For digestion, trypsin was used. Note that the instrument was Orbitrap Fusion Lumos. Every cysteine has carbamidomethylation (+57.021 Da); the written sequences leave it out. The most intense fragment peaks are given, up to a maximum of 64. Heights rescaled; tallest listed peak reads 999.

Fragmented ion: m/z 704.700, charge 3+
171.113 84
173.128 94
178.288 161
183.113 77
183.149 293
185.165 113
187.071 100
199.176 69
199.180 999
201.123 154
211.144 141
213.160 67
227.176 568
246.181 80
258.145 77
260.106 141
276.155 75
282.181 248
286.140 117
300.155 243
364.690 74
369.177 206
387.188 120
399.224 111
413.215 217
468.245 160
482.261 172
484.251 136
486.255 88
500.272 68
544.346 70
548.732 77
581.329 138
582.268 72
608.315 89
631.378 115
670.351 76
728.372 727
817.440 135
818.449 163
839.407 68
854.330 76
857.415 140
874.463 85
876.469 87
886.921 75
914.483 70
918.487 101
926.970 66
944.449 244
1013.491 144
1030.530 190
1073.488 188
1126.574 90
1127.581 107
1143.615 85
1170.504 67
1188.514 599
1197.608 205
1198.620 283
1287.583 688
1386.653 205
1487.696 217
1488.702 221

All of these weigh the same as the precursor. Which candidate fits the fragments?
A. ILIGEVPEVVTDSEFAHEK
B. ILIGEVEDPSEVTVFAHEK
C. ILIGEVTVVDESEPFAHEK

Answer: C, ILIGEVTVVDESEPFAHEK.

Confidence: almost certain
Fragment matches:
* 276.155 = y2
* 413.215 = y3
* 484.251 = y4
* 728.372 = y6
* 364.690 = y6²⁺
* 857.415 = y7
* 944.449 = y8
* 1073.488 = y9
* 1188.514 = y10
* 1287.583 = y11
* 1386.653 = y12
* 1487.696 = y13
* 886.921 = y16²⁺
* 227.176 = b2
* 258.145 = y2-H2O
* 839.407 = y7-H2O
* 1170.504 = y10-H2O
* 199.180 = a2
* 171.113 = int(IG)
* 173.128 = int(VT-CO)
* 183.113 = int(VT-H2O)
* 187.071 = int(GE)
* 201.123 = int(VT)
* 286.140 = int(GEV)
* 300.155 = int(IGE)
* 387.188 = int(GEVT)
* 399.224 = int(IGEV)
* 582.268 = int(PFAHE)
* 1488.702 = y13+i